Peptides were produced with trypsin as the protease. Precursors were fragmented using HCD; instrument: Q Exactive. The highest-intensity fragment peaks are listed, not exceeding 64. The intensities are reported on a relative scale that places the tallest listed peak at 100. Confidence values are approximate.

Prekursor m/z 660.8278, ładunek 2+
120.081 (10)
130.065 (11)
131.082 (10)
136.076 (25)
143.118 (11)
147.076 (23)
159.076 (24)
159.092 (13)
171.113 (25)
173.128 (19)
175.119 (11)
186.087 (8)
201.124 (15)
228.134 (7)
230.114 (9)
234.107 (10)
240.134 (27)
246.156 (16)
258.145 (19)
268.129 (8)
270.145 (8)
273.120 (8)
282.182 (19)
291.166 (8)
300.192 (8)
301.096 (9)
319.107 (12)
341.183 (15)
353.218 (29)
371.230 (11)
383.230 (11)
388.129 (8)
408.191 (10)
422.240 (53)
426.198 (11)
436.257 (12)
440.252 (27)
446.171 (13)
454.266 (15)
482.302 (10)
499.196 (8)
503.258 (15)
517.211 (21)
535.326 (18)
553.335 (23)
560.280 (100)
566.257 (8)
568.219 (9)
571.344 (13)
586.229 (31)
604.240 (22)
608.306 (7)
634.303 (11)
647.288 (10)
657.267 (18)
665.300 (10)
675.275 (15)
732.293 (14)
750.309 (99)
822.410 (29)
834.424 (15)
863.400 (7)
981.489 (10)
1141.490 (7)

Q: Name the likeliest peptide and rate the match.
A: VASISLPTSC[Carbamidomethyl]ASAG
P(correct): 0.99
Next best: none found

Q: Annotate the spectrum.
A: y2 at 147.076, y3 at 234.107, y8 at 750.309, y9 at 863.400, b2 at 171.113, b3 at 258.145, b4 at 371.230, b6 at 571.344, y8-H2O at 732.293, b3-H2O at 240.134, b4-H2O at 353.218, b5-H2O at 440.252, b6-H2O at 553.335, a2 at 143.118, internal ASA at 230.114, internal SC[Carbamidomethyl]A-H2O at 301.096, internal SC[Carbamidomethyl]A at 319.107, internal PTSC[Carbamidomethyl] at 446.171, internal PTSC[Carbamidomethyl]A at 517.211, internal PTSC[Carbamidomethyl]AS at 604.240

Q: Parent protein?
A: Serine protease 1 (PRSS1, P00760, Bos taurus), residues 123 to 136.